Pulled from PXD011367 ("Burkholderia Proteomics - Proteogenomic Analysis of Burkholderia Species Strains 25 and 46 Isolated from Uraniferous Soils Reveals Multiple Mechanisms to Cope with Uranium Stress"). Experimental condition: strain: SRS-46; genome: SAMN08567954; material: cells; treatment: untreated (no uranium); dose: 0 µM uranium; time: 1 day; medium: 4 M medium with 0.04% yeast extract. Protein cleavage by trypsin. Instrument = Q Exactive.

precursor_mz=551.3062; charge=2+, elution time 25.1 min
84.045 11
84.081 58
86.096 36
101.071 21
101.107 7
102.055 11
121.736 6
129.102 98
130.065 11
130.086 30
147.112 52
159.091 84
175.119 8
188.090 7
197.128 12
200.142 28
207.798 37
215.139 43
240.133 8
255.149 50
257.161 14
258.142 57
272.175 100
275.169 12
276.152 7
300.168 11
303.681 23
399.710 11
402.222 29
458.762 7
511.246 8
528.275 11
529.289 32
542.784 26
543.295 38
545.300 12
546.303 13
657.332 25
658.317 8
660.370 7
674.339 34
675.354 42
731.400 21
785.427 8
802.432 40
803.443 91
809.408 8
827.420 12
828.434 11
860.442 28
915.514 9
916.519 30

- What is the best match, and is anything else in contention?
  WLKENGVQK
Match confidence: 99%

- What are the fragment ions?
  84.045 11 immonium E-H2O
84.081 58 immonium K-NH3
86.096 36 immonium L/I
101.071 21 immonium Q
101.107 7 immonium K
102.055 11 immonium E
121.736 6 unknown
129.102 98 y1-H2O
130.065 11 unknown
130.086 30 y1-NH3
147.112 52 y1
159.091 84 immonium W
175.119 8 unknown
188.090 7 unknown
197.128 12 unknown
200.142 28 unknown
207.798 37 unknown
215.139 43 unknown
240.133 8 unknown
255.149 50 unknown
257.161 14 y2-H2O
258.142 57 y2-NH3
272.175 100 a2
275.169 12 y2
276.152 7 unknown
300.168 11 b2
303.681 23 unknown
399.710 11 unknown
402.222 29 unknown
458.762 7 unknown
511.246 8 unknown
528.275 11 y5-NH3
529.289 32 unknown
542.784 26 p-NH3++
543.295 38 unknown
545.300 12 y5
546.303 13 unknown
657.332 25 unknown
658.317 8 unknown
660.370 7 unknown
674.339 34 y6
675.354 42 unknown
731.400 21 unknown
785.427 8 unknown
802.432 40 y7
803.443 91 unknown
809.408 8 unknown
827.420 12 b7
828.434 11 unknown
860.442 28 unknown
915.514 9 y8
916.519 30 unknown

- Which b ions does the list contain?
  b2 and b7.

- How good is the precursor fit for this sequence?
  Error 0.0 ppm vs. calculated m/z 551.3062.